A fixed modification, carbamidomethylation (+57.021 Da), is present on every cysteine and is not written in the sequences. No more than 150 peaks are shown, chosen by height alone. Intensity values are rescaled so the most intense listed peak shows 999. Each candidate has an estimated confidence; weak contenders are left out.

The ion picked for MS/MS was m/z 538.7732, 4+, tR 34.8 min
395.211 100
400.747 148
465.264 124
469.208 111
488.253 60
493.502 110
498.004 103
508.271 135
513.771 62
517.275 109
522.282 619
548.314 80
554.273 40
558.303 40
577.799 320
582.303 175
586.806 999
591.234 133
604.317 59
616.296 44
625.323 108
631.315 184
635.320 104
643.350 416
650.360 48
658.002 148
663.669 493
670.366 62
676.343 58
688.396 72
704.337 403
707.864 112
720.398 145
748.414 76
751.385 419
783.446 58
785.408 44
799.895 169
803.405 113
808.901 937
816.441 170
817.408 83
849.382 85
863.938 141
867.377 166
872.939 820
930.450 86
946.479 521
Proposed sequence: YPFKDSEIENELNELRR
Probability correct: 99%
Mods: none
Molecular formula: C94H146N26O32
Theoretical neutral mass: 2151.0596 Da
Precursor mass error: +1.9 ppm
Neutral mass: 2151.064 Da
Labelled peaks: y6^2 = 400.75 | y7^2 = 465.26 | internal-PFKD = 488.25 | y16^4 = 498.00 | y8-NH3^2 = 513.77 | y8^2 = 522.28 | y9-H2O^2 = 577.80 | y14^3 = 582.30 | y9^2 = 586.81 | y15^3 = 631.32 | y10^2 = 643.35 | y16^3 = 663.67 | y5-NH3 = 670.37 | y11^2 = 707.86 | y12^2 = 751.39 | y6-NH3 = 783.45 | y13-H2O^2 = 799.90 | y13^2 = 808.90 | b7-H2O = 849.38 | y14-H2O^2 = 863.94 | b7 = 867.38 | y14^2 = 872.94 | y15^2 = 946.48

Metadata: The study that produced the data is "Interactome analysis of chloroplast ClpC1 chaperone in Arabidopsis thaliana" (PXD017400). The analysed material came from Arabidopsis thaliana. Sample conditions: material: rosette leaf, StrepTactin affinity eluate. Proteins were subjected to digestion with trypsin. Instrument used: Q Exactive.